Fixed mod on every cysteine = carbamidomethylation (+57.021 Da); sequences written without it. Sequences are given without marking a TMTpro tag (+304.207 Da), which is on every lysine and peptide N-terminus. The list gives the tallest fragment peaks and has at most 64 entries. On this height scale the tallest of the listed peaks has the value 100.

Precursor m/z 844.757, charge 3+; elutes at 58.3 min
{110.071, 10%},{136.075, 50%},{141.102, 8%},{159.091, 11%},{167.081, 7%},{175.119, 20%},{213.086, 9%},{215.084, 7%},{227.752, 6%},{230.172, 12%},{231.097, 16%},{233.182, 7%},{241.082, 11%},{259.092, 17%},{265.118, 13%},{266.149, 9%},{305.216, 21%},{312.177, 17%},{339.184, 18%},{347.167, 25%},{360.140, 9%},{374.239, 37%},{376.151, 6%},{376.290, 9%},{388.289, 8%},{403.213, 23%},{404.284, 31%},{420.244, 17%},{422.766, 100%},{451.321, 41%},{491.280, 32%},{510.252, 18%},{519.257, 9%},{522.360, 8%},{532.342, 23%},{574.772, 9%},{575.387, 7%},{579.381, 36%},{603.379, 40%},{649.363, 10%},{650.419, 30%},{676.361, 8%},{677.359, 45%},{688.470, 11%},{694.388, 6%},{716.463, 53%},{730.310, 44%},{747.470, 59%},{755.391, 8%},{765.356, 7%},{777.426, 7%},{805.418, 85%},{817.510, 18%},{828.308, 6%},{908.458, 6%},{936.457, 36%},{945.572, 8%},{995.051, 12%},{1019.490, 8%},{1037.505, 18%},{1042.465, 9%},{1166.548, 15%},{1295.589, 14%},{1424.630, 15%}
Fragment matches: y6++ (422.77), b4 (805.42), y5 (747.47), imm. Y (136.08), b3 (677.36), y1 (451.32), y5++ (374.24), y3 (579.38), b5 (936.46), b2 (491.28), y4 (650.42), cleaved tag (305.22), b6 (1037.51), internal-EE (259.09), b1 (420.24), internal-TE (231.10), b9 (1424.63), b7 (1166.55), b8 (1295.59), internal-YT (265.12), imm. W (159.09), internal-EE-H2O (241.08), a3 (649.36), internal-TE-H2O (213.09), internal-PPA (266.15), internal-TEE (360.14), y7 (945.57), y2 (522.36), b6-H2O (1019.49), a4 (777.43)
Proposed sequence: DAWQMTEEEYTPPAGAK
ID confidence: high, 99%
Modifications: only the fixed ones
Elemental formula: C100[13C]14H172N22[15N]4O36S
Matched intensity: 61%
Protein match: Proteasome adapter and scaffold protein ECM29 (ECPAS, Q5VYK3)
Species: Homo sapiens
Observed mass: 2531.249 Da
Residues whose order the peaks leave open: none

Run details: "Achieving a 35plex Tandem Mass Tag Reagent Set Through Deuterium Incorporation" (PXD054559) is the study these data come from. The sample originates from Homo sapiens. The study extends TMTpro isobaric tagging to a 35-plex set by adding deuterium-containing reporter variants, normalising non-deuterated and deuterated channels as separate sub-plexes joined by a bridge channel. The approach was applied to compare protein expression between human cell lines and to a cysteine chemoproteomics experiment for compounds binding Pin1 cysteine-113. Recorded for this sample: material: cells. Digest: trypsin. The fragmentation method was HCD.